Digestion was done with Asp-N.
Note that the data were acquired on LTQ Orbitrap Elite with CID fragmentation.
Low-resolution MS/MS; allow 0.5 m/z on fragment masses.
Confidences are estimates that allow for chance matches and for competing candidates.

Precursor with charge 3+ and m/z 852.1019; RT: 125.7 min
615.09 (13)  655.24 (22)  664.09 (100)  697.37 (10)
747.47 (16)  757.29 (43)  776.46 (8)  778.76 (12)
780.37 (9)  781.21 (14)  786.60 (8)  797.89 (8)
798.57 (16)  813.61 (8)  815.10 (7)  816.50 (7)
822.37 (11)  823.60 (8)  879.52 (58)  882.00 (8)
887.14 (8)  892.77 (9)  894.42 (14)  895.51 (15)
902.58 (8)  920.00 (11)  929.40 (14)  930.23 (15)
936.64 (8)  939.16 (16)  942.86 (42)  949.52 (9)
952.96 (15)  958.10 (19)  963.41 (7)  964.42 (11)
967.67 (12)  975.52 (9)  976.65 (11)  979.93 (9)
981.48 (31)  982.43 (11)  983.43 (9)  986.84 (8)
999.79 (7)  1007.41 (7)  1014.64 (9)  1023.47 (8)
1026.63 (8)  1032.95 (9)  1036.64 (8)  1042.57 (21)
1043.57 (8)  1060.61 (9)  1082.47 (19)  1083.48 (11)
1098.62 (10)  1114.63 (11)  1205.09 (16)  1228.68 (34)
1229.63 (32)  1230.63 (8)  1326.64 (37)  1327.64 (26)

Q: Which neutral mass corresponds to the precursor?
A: Taking the proton mass 1.00728 off the m/z and then multiplying by 3 gives 2553.284 Da.

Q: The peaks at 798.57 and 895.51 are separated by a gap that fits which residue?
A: Spacing 96.94 -> proline (P), residue mass 97.05.

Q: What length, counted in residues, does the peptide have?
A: The peptide is 22 residues long.

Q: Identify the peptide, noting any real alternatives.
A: DVIAKLGTPFWPFTSFNEEDIK (99%)

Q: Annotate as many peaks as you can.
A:
y11++	664.09
y12++	757.29
y11	1326.64
b11	1228.68
y8	981.48
y11 isotope	1327.64
b10	1042.57
y9	1082.47
y16++	958.10
b21++	1205.09
b8	798.57
y6	747.47
b9	895.51
y15++	929.40
y7	894.42
b11++	615.09
y8-NH3	964.42
y9 isotope	1083.48
y8 isotope	982.43
b7	697.37
y17++ or a10	1014.64
b10 isotope	1043.57
y8-H2O	963.41

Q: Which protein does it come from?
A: Cardiolipin synthase (CMP-forming) / mitochondrial hydrolase fusion protein (crd1, O13899), residues 148 to 169.